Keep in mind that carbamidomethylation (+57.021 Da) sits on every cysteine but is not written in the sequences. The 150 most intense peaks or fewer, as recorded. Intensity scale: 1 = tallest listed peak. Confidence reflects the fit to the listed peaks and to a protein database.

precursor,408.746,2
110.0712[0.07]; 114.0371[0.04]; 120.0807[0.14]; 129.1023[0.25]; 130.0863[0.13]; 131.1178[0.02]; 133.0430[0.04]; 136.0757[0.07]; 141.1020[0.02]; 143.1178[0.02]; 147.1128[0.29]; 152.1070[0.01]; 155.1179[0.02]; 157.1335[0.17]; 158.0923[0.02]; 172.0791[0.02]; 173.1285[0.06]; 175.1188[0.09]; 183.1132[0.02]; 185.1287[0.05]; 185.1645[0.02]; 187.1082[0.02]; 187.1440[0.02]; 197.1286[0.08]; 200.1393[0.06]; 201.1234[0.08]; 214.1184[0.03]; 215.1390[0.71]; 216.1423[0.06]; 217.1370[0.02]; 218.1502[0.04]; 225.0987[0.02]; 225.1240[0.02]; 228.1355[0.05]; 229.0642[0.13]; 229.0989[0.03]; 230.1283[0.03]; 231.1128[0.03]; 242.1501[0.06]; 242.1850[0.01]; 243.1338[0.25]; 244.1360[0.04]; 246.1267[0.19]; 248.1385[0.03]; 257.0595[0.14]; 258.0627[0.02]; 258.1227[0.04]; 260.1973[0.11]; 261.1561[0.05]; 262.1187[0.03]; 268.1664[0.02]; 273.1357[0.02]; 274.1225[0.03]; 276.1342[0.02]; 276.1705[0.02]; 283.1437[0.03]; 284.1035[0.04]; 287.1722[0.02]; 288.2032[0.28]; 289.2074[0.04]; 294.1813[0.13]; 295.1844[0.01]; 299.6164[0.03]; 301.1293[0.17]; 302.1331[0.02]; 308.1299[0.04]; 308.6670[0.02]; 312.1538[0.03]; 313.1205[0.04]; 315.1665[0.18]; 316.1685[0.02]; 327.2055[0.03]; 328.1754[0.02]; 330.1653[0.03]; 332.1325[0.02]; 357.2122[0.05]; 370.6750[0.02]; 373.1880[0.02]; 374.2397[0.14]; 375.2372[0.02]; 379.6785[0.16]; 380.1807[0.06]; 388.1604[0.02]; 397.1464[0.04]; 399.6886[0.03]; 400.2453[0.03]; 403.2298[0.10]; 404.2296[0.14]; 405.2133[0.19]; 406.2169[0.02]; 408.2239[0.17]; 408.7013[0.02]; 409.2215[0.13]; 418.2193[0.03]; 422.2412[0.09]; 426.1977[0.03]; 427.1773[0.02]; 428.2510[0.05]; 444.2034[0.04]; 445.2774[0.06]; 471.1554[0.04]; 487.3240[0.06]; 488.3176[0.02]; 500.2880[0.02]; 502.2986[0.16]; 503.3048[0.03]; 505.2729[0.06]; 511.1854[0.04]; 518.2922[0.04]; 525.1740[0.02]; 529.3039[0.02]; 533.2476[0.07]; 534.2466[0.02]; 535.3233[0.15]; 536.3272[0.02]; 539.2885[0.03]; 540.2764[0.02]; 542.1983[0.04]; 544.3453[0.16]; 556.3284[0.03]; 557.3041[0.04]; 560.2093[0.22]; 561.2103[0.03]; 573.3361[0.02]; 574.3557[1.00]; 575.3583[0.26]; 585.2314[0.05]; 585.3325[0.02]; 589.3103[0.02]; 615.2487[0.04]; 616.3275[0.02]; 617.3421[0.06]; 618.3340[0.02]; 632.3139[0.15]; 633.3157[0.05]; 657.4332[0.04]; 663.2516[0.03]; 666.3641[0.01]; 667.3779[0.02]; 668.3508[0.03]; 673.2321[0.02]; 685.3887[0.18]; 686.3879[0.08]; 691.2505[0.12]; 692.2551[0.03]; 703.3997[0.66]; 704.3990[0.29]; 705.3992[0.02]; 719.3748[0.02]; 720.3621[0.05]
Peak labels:
129.1023 y1-18
130.0863 y1-17
147.1128 y1
215.1390 a2
216.1423 a2 isotope
225.1240 b2-18
242.1850 y2-18
243.1338 b2
244.1360 b2 isotope
260.1973 y2
312.1538 b3-18
315.1665 int. SLN
316.1685 int. SLN isotope
330.1653 b3
357.2122 y3-17
374.2397 y3
428.2510 int. SLNL
487.3240 y4
574.3557 y5
575.3583 y5 isotope
685.3887 y6-18
686.3879 y6-18 isotope
703.3997 y6
704.3990 y6 isotope
705.3992 y6 2nd isotope
Top hit: LESLNLK
Posterior probability: 99%
Chemical formula: C36H65N9O12
Matched intensity: 43%
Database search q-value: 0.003
Apparently also in the isolation window: CIVNLAK, charge 2, m/z 409.23; its peaks: y2 218.1502, b2 274.1225, b3 373.1880, y4 445.2774, y5 544.3453, y6 657.4332

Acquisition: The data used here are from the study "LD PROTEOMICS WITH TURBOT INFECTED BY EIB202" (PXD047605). The material is from Scophthalmus maximus. Sample conditions: material: liver lipid droplets; time: 48 hours post-injection; treatment: PBS injection (control). The protease used was trypsin. Instrument = Q Exactive HF; fragmentation = HCD.